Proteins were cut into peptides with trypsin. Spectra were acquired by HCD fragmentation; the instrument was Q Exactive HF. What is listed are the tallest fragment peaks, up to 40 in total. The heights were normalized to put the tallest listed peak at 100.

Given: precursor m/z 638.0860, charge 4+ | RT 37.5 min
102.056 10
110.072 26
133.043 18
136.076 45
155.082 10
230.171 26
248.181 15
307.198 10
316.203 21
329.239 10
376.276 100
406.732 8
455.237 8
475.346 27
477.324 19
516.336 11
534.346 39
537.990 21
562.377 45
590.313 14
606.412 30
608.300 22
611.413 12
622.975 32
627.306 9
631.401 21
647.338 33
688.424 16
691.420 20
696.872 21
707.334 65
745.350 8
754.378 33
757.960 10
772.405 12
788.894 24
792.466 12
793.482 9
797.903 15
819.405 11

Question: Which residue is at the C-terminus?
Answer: Lysine (K).

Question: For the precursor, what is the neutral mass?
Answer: Subtract 1.00728 from the m/z and multiply the result by 4: 2548.315 Da.

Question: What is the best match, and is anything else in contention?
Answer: [+229.1629]-LLEAHEEQNVDSYTESVK[+229.1629] (prob. 99%)

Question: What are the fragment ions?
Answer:
102.06,E immonium
110.07,H immonium
136.08,Y immonium
230.17,whole tag
376.28,y1+
475.35,y2+
562.38,y3+
590.31,b8++
647.34,b9++
691.42,y4+
696.87,b10++
754.38,b11++
788.89,b12-H2O++
792.47,y5+
793.48,b5+
797.90,b12++

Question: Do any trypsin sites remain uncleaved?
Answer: No site was missed.

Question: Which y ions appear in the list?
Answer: y1, y2, y3, y4 and y5.